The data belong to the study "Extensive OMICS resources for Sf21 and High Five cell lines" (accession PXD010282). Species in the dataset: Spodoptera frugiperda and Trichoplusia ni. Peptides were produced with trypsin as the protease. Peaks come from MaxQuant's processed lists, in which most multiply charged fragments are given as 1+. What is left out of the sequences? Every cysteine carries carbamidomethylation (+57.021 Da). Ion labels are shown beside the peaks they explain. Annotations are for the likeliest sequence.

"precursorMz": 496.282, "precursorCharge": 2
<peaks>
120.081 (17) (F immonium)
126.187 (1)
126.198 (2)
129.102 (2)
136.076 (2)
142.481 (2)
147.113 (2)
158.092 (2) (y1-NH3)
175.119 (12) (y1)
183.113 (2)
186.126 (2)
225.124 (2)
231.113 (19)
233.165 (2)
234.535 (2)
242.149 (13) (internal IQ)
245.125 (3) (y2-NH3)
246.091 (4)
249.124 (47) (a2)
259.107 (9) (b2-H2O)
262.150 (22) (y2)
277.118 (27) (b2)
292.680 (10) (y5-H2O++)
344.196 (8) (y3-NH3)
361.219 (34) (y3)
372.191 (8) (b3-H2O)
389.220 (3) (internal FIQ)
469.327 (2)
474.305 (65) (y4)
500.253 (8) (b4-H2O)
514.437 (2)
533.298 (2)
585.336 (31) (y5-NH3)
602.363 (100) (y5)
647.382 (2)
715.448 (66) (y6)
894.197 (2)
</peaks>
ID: EFIQLVSR
Confidence: 90%
Also possible: EFLQLVSR 5%
These differ only by I and L, which have the same mass.
Matched intensity: 90%; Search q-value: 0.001; Residues the ladder does not order: E1-F2